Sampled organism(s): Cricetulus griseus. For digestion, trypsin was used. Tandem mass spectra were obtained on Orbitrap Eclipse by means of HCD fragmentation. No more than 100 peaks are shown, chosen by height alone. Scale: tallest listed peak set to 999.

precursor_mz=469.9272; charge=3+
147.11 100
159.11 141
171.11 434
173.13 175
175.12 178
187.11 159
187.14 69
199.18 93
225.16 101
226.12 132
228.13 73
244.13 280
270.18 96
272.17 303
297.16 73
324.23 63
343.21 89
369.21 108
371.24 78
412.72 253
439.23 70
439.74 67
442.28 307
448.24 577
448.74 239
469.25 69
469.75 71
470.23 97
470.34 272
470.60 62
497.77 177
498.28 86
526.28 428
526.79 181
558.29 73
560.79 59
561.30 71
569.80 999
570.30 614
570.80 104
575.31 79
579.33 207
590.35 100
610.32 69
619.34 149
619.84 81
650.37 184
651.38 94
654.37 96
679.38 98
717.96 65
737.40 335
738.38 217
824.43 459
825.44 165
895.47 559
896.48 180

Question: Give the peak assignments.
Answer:
175.12 y1 +R
272.17 y2 +P
371.24 y3 +V
442.28 y4 +A
579.33 y5 +H
650.37 y6 +A
737.40 y7 +S
369.21 y7(2+)
824.43 y8 +S
412.72 y8(2+)
895.47 y9 +A
448.24 y9(2+)
497.77 y10(2+) +V
526.28 y11(2+) +G
569.80 y12(2+) +S
619.34 y13(2+) +V
171.11 b2 +GL
270.18 b3 +V
439.23 y9-H2O(2+)
560.79 y12-H2O(2+)
610.32 y13-H2O(2+)
159.11 VS-CO internal
187.11 VS internal
226.12 VSG-H2O internal
228.13 GVA internal
244.13 VSG internal
439.74 y9-H2O(2+)+i
448.74 y9(2+)+i
498.28 y10(2+)+i
526.79 y11(2+)+i
561.30 y12-H2O(2+)+i
570.30 y12(2+)+i
570.80 y12(2+)+2i
619.84 y13(2+)+i
651.38 y6+i
825.44 y8+i
896.48 y9+i

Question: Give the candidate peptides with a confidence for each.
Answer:
  GLVSGVASSAHAVPR (99%)

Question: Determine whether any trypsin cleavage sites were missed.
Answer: It has none.

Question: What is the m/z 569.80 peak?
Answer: That peak, m/z 569.80, is y12(2+): the last 12 residues (SGVASSAHAVPR), charge 2+.

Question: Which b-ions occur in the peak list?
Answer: b2 and b3.

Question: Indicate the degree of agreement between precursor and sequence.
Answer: Referenced to the computed m/z of 469.9283, the error is -2.3 ppm.